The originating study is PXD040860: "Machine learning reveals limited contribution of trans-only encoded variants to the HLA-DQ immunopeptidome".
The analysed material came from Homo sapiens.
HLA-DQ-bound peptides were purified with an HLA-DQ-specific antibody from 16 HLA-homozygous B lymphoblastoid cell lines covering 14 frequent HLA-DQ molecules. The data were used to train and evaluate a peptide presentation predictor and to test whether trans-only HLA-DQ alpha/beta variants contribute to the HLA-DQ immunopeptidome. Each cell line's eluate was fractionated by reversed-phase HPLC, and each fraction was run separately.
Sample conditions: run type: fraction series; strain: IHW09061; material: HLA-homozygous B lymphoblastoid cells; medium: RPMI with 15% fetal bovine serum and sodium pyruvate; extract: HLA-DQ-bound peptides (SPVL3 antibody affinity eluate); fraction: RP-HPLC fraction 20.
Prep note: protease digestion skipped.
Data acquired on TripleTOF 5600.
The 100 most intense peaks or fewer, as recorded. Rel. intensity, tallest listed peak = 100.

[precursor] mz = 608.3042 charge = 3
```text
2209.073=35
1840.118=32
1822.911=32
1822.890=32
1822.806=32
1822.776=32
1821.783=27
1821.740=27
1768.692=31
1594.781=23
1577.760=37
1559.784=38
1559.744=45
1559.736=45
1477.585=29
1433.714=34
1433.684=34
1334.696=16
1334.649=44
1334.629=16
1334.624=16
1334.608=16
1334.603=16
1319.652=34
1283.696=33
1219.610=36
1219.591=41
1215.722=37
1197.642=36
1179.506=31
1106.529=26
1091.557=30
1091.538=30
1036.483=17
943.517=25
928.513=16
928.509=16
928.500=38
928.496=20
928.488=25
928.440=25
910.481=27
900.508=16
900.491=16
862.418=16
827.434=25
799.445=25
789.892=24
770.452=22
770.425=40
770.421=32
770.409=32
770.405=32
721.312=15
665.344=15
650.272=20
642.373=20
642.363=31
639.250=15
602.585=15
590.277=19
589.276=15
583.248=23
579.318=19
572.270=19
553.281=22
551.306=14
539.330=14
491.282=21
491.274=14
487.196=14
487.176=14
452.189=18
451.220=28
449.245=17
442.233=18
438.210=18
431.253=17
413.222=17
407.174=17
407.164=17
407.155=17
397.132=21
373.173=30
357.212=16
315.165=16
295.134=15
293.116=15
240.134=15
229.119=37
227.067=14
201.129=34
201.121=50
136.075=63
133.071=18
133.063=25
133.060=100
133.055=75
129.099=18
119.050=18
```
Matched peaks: 133.060 (y1); 136.075 (imm(Y)); 201.121 (a2); 229.119 (b2); 315.165 (y3-H2O); 357.212 (int VGSL); 373.173 (y4-NH3); 407.155 (int YQD); 642.363 (b6); 770.421 (b7); 799.445 (a8); 827.434 (b8); 900.491 (a9); 910.481 (b9-H2O); 928.488 (b9); 1036.483 (y10-NH3); 1091.557 (b10); 1219.610 (b11); 1334.624 (y13-NH3); 1334.629 (b12); 1433.714 (b13); 1559.744 (b15-H2O); 1577.760 (b15); 1594.781 (y15); 1822.890 (p)
Leading candidate: DISRGLQGTYQDVGSLN
P(correct): 0.99
Chemical formula: C76H123N23O29
Backbone bonds with an ion: 11 of 16
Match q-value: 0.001
From protein: B-cell antigen receptor complex-associated protein alpha chain (CD79A, P11912)
Protein positions: 201-217
Protein's organism: Homo sapiens
Precursor neutral mass: 1821.891 Da
Order taken from the database: D1-I2, S3-L6, G14-S15